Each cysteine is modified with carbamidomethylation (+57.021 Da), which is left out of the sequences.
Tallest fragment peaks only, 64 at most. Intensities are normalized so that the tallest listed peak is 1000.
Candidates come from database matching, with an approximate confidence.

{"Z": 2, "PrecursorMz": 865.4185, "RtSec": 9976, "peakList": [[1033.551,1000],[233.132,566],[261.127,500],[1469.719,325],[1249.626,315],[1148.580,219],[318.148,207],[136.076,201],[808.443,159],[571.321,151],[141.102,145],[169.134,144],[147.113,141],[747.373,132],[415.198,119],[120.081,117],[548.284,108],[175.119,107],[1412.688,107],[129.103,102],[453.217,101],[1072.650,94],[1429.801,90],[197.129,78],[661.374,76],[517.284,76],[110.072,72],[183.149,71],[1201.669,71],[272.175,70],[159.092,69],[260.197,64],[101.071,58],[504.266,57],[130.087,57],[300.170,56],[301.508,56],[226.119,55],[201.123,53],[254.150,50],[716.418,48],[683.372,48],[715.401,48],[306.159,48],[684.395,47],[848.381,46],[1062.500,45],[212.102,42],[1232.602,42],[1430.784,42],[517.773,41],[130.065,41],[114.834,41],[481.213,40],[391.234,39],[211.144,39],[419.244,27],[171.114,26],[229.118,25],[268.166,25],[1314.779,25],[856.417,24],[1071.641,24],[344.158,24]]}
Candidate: M[Oxidation]LGYTDPQFIELMR
Estimated probability: 0.99
Mods: oxidation on M1
Elemental formula: C77H120N18O23S2
Theoretical neutral mass: 1728.8215 Da
Mass error: +0.5 ppm
Share of listed intensity explained: 65%
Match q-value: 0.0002
Source protein: Citrate synthase (CS, A0A8V1A0Y3)
Location: 247-260
Organism: Gallus gallus
Termini: one end was not made by the enzyme
Order not fixed by the main ion series: M1-L2, P7-Q8
Peak labels:
175.119  y1
306.159  y2
419.244  y3
548.284  y4
661.374  y5
808.443  y6
1033.551  y8
517.284  y8^2
1148.580  y9
1249.626  y10
1412.688  y11
1469.719  y12
261.127  b2
318.148  b3
481.213  b4
1232.602  y10-17
197.129  b2-64
254.150  b3-64
233.132  a2
453.217  a4
856.417  parent-18^2
171.114  int LG
226.119  int PQ
101.071  Imm-Q
120.081  Imm-F
136.076  Imm-Y

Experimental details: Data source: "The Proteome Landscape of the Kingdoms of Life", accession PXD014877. Sample conditions: organism: Gallus gallus; fraction: high-pH fraction 7. Peptides were produced with trypsin as the protease. The instrument in this experiment was Q Exactive; ions were fragmented by HCD.